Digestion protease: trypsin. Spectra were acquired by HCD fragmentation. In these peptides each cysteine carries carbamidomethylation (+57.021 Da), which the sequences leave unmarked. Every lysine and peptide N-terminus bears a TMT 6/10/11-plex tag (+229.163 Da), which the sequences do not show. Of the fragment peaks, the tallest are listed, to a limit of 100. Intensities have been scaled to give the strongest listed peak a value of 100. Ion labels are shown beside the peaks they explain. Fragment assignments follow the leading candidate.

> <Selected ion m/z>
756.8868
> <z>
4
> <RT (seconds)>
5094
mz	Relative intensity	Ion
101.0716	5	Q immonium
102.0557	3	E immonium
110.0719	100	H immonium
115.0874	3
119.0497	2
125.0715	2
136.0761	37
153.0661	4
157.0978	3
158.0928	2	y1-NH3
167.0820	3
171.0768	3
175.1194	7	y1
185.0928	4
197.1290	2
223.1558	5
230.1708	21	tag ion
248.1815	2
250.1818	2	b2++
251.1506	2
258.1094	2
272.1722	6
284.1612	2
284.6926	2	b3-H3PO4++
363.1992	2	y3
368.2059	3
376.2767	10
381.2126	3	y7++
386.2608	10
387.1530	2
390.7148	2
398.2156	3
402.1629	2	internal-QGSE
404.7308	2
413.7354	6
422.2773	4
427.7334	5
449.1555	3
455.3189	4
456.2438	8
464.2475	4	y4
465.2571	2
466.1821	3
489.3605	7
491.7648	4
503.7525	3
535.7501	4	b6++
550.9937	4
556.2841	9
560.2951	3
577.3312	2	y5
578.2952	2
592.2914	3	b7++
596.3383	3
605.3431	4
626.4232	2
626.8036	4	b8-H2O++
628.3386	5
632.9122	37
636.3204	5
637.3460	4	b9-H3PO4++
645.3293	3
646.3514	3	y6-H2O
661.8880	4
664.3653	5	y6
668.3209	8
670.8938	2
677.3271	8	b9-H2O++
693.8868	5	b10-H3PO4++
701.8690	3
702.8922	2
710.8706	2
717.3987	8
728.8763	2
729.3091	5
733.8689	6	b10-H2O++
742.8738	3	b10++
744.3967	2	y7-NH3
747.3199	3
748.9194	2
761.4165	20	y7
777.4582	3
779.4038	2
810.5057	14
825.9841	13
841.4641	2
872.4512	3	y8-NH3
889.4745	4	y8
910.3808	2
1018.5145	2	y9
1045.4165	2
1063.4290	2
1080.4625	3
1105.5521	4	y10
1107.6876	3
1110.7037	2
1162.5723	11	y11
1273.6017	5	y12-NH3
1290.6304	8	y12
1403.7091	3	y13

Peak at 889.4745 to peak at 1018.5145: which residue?
The gap comes to 129.0400. The residue that fits is glutamate (E), residue mass 129.0426.

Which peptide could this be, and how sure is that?
LRS[Phospho]M[Oxidation]QELSTLHIQGSEQPSLTTSR, high